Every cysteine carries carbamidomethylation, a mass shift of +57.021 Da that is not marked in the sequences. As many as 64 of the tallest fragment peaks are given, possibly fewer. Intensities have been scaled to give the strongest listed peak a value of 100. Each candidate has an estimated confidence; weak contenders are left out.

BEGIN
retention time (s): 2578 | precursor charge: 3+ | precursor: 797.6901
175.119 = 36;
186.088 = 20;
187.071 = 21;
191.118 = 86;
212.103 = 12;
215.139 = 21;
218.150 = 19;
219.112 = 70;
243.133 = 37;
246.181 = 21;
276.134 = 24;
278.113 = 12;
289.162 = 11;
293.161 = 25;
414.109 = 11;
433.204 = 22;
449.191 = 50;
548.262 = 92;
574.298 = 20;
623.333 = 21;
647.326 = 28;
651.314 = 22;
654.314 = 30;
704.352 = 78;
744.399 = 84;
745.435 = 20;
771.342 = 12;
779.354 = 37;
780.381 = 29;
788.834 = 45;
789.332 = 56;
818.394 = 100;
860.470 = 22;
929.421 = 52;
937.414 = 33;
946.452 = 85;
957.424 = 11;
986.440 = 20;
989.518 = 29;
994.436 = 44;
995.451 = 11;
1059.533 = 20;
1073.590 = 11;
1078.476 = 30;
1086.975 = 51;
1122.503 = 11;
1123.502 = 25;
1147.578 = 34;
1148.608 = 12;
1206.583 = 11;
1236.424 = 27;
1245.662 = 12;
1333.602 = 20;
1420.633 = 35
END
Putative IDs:
- FAGQNGCVHSNCIQNGVVCGGR - almost certain
Mods: only the fixed ones | Precursor error: +2.4 ppm | Intensity explained: 55% | Bonds covered: 17 of 21 | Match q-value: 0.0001 | Protein: High cysteine membrane protein Group 1 (GL50803_0016318, A8BEV3) | Taxon: Giardia intestinalis | Observed mass: 2390.048 Da | Residues whose order the peaks leave open: G6-V8, N11-C12
Fragment assignments: 175.119 [y1+], 289.162 [y3+], 449.191 [y4+], 548.262 [y5+], 647.326 [y6+], 704.352 [y7+], 818.394 [y8+], 946.452 [y9+], 1059.533 [y10+], 1333.602 [y12+], 1420.633 [y13+], 779.354 [y14++], 937.414 [y17++], 994.436 [y18++], 1086.975 [y20++], 1122.503 [y21++], 219.112 [b2+], 276.134 [b3+], 929.421 [y9-NH3+], 191.118 [a2+], 186.088 [int. GQ]

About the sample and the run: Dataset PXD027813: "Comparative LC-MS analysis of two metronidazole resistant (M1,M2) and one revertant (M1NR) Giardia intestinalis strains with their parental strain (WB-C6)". organism=Giardia lamblia ATCC 50803. Experimental condition: material: trophozoite cells; medium: TYI-S-33; strain: WB-C6; genotype: parental, metronidazole sensitive. Protease: trypsin. The measurements used Q Exactive Plus as the mass spectrometer and HCD for fragmentation.